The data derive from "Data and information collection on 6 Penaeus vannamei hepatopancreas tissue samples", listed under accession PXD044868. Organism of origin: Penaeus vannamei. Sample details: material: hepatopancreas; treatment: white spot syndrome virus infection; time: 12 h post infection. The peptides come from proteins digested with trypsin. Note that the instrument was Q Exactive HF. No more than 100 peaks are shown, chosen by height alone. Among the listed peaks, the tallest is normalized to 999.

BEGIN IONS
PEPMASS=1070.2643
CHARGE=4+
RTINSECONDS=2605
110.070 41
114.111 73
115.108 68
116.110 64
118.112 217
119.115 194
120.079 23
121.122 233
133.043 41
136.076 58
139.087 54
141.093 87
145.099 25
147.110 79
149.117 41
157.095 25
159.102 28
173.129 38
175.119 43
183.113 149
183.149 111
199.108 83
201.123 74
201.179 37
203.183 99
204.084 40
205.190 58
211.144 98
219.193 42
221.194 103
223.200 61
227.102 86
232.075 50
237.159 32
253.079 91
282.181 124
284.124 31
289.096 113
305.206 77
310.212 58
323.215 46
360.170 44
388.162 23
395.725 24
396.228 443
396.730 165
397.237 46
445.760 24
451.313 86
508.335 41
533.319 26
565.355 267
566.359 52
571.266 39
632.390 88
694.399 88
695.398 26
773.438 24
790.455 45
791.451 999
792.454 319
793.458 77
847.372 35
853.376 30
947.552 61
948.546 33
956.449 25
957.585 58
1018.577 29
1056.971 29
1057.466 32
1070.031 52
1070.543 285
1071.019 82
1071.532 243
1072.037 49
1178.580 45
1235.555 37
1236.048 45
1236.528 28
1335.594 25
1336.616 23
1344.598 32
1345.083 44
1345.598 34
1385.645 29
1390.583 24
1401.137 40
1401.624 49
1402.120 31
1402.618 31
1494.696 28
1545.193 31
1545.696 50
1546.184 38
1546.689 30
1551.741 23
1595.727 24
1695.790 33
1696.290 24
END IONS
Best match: (+304.21)-VTVPIVSDDEC(+57.02)RDAYGQSDIEDSMIC(+57.02)AGVPEGGK(+304.21) - 0.90
Modifications: an iTRAQ 8-plex tag on the N-terminus, carbamidomethylation on C11, carbamidomethylation on C26 and an iTRAQ 8-plex tag on K34 | Cleavages seen: 8 of 33 | Observed mass: 4277.028 Da
Interpreted peaks: 114.111 -> reporter; 115.108 -> reporter; 116.110 -> reporter; 118.112 -> reporter; 119.115 -> reporter; 121.122 -> reporter; 133.043 -> imm(C(cam)); 136.076 -> imm(Y); 284.124 -> internal PEG; 289.096 -> internal C(+57.02)AG; 310.212 -> internal VPI; 388.162 -> internal C(+57.02)AGV; 396.228 -> y5²⁺; 396.730 -> y5²⁺ 13C; 445.760 -> y6²⁺; 451.313 -> y1; 508.335 -> y2; 565.355 -> y3; 566.359 -> y3 13C; 694.399 -> y4; 695.398 -> y4 13C; 773.438 -> y5-H2O; 791.451 -> y5; 792.454 -> y5 13C; 793.458 -> y5 13C2; 947.552 -> y7; 1018.577 -> y8; 1235.555 -> y21-H2O²⁺; 1236.048 -> y21-H2O²⁺ 13C